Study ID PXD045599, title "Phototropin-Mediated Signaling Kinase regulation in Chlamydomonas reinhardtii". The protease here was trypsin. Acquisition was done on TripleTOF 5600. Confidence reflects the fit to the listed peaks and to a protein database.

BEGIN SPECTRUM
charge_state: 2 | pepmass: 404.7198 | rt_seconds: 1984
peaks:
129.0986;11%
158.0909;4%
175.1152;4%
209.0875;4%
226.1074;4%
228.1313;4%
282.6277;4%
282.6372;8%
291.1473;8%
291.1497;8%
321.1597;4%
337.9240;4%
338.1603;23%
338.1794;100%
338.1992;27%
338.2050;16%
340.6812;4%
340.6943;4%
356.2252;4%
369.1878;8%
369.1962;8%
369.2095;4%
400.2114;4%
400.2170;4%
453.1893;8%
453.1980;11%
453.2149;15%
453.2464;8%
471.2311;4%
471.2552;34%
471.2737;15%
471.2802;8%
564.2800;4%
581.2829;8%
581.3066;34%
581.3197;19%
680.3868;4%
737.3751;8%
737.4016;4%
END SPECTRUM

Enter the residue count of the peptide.
Residue count: 7.

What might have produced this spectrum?
AGVKDYR, 99%

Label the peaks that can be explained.
y2 = 338.1794; y3 = 453.2149; y4 = 581.3066; y5^2 = 340.6943; y6 = 737.4016; y6^2 = 369.1962; b3 = 228.1313; b4 = 356.2252; b5 = 471.2552; y1-NH3 = 158.0909; y2-NH3 = 321.1597; y4-NH3 = 564.2800; y4-NH3^2 = 282.6372; b5-H2O = 453.2464; int. GVKD = 400.2170

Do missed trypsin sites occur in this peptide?
Yes, 1; the enzyme did not cut after K4.